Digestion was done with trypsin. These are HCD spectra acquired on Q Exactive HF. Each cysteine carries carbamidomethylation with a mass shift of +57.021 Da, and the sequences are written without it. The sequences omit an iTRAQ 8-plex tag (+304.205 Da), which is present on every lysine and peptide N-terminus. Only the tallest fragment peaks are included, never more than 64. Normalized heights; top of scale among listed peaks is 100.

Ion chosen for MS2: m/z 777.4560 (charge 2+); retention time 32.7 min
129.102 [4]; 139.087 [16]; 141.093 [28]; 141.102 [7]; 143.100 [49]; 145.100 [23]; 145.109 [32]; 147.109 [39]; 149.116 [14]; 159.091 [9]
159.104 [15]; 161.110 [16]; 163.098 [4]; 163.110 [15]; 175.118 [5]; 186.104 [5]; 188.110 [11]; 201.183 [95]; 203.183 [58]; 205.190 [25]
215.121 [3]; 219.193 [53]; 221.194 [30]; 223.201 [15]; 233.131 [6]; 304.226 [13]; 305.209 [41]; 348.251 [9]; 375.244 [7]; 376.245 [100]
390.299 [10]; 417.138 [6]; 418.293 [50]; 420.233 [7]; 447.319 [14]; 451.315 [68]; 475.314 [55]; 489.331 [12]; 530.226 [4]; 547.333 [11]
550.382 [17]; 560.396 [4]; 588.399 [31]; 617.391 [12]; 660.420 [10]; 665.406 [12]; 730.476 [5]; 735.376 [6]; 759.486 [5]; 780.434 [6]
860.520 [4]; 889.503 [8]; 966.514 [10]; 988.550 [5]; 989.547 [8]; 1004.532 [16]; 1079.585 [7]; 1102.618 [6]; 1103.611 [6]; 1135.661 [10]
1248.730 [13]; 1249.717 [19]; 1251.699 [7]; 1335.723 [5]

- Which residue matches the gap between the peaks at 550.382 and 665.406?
  Between the peaks lies a gap of 115.024, matching aspartate (D), for which the residue mass is 115.027.

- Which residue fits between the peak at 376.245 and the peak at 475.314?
  The gap equals 99.069 and corresponds to valine (V), which has a residue mass of 99.068.

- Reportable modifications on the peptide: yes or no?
  No, nothing to report.

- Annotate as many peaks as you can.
  y1: 451.315
y2: 550.382
y3: 665.406
y4: 780.434
y5: 966.514
y6: 1079.585
b1: 376.245
b2: 475.314
b3: 588.399
b5: 889.503
b6: 1004.532
a1: 348.251
a2: 447.319
a3: 560.396
int(WDD): 417.138
immonium W: 159.091
tag ion: 305.209

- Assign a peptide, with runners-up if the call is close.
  {"AVLWDDVK": "99%"}